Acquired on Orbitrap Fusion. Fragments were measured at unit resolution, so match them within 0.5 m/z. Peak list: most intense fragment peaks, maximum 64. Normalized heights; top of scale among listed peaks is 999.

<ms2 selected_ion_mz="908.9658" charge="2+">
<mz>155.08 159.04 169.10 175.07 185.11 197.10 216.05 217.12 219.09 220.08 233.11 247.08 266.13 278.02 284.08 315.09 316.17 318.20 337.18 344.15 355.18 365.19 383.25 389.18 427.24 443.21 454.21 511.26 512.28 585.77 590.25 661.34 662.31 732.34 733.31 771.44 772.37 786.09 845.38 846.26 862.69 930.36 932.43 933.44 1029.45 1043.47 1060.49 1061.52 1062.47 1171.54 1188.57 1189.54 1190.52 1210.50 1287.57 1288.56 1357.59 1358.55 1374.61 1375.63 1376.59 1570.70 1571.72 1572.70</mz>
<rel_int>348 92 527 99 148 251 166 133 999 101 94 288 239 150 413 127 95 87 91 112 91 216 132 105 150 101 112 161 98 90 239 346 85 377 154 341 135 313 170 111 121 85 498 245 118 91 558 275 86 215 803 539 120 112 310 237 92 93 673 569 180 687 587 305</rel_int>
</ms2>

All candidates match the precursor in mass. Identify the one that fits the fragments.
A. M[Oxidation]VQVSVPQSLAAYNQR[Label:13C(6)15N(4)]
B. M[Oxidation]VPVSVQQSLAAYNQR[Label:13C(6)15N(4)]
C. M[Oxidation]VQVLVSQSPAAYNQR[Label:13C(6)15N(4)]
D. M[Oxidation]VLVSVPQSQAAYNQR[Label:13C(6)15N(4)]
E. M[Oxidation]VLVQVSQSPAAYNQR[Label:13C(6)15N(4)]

Answer B: M[Oxidation]VPVSVQQSLAAYNQR[Label:13C(6)15N(4)].

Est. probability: 99%
Peaks accounted for: 185.11 y1+; 427.24 y3+; 590.25 y4+; 661.34 y5+; 732.34 y6+; 845.38 y7+; 932.43 y8+; 1060.49 y9+; 1188.57 y10+; 1287.57 y11+; 1374.61 y12+; 1570.70 y14+; 786.09 y14++; 247.08 b2+; 344.15 b3+; 443.21 b4+; 1043.47 y9-NH3+; 1171.54 y10-NH3+; 585.77 y10-H2O++; 1357.59 y12-NH3+; 1210.50 b12-NH3+; 219.09 a2+; 662.31 y5+ M+1; 733.31 y6+ M+1; 846.26 y7+ M+1; 933.44 y8+ M+1; 1061.52 y9+ M+1; 1189.54 y10+ M+1; 1288.56 y11+ M+1; 1358.55 y12-NH3+ M+1; 1375.63 y12+ M+1; 1571.72 y14+ M+1